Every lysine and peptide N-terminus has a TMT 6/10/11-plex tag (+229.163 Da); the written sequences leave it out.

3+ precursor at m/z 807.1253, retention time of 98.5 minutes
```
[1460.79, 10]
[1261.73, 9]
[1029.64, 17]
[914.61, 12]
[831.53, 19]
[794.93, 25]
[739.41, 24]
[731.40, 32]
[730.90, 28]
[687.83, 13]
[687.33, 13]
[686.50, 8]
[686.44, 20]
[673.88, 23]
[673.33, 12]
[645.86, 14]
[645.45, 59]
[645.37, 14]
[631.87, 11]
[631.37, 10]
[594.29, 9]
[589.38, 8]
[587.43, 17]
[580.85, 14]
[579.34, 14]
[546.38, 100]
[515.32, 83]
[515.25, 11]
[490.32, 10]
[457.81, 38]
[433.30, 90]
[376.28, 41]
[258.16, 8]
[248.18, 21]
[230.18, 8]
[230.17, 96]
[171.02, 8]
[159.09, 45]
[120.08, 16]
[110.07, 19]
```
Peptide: KVLDDMEGNQWVLGK
Confidence: 99%
Close rivals: nothing close
Theoretical neutral mass: 2418.3550 Da
Explained intensity: 74%
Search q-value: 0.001
Protein: Serine/threonine-protein kinase VRK2 (VRK2, Q86Y07)
Position in protein: 19-33
Species: Homo sapiens
Order not shown by the fragments: L3-D4, G8-N9
Assignments: 159.09 -> immonium W | 230.17 -> whole tag | 376.28 -> y1 | 433.30 -> y2 | 457.81 -> b4++ | 515.32 -> b5++ | 546.38 -> y3 | 580.85 -> b6++ | 587.43 -> b1 | 645.37 -> b7++ | 645.45 -> y4 | 645.86 -> b7++ isotope | 686.50 -> b2 | 730.90 -> b9++ | 731.40 -> b9++ isotope | 794.93 -> b10++ | 831.53 -> y5 | 914.61 -> b4 | 1029.64 -> b5 | 1460.79 -> b9

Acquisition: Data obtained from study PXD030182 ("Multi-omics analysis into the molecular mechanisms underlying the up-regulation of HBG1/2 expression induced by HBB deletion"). Species: Homo sapiens. The study asks how homozygous knockout of HBB in the human erythroid progenitor cell line HUDEP2 leads to up-regulation of HBG1/2 (fetal globin). Wild-type and HBB-knockout cells (three biological replicates each) were compared by ATAC-seq, RNA-seq, TMT-labelled proteomics and TiO2-enriched phosphoproteomics. FASP trypsin digestion, 6-plex TMT labelling, HPLC peptide fractionation, TiO2 phosphopeptide enrichment; nano-LC (EASY-nLC 1000) C18 gradient with formic acid/acetonitrile, Orbitrap Exploris 480, DDA top-15 HCD. Sample details: strain: HUDEP2; material: cells; mixed conditions: wild type and HBB knockout. Digestion enzyme: trypsin. The peptide ions were fragmented by HCD.